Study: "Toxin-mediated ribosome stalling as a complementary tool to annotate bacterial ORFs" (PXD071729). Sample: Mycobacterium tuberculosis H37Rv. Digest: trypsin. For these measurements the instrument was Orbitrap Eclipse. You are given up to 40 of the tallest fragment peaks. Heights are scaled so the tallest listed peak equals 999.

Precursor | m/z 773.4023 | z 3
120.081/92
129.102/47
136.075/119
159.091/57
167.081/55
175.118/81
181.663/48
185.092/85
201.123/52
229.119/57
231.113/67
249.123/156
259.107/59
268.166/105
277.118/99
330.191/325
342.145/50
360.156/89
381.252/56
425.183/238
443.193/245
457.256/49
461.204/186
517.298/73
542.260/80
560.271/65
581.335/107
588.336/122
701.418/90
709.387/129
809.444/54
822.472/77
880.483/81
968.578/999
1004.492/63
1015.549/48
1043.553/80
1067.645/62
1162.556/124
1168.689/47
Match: LRPVDLDAYIPTGNSANFAAGR (prob. 90%)
PTMs: none; Chemical formula: C102H160N30O32; Calculated mass: 2317.1815 Da; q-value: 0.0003; Organism: Mycobacterium tuberculosis; Measured neutral mass: 2317.185 Da; Residues whose order the peaks leave open: L1-D5, L6-D7, P11-G21
Fragment assignments:
120.081/92 <Imm-F>
129.102/47 <?>
136.075/119 <Imm-Y>
159.091/57 <?>
167.081/55 <?>
175.118/81 <y1>
181.663/48 <?>
185.092/85 <?>
201.123/52 <?>
229.119/57 <?>
231.113/67 <?>
249.123/156 <?>
259.107/59 <?>
268.166/105 <?>
277.118/99 <?>
330.191/325 <?>
342.145/50 <?>
360.156/89 <?>
381.252/56 <?>
425.183/238 <?>
443.193/245 <?>
457.256/49 <?>
461.204/186 <?>
517.298/73 <?>
542.260/80 <?>
560.271/65 <?>
581.335/107 <b5>
588.336/122 <?>
701.418/90 <?>
709.387/129 <?>
809.444/54 <b7>
822.472/77 <?>
880.483/81 <b8>
968.578/999 <?>
1004.492/63 <?>
1015.549/48 <a9>
1043.553/80 <b9>
1067.645/62 <?>
1162.556/124 <y12>
1168.689/47 <?>
Further peaks fit a co-eluting peptide: EFTTVPAVLAEQLK/2 at m/z 773.43, with b2 277.118, y4 517.298, y5 588.336, y6 701.418, y9 968.578, y10 1067.645, y11 1168.689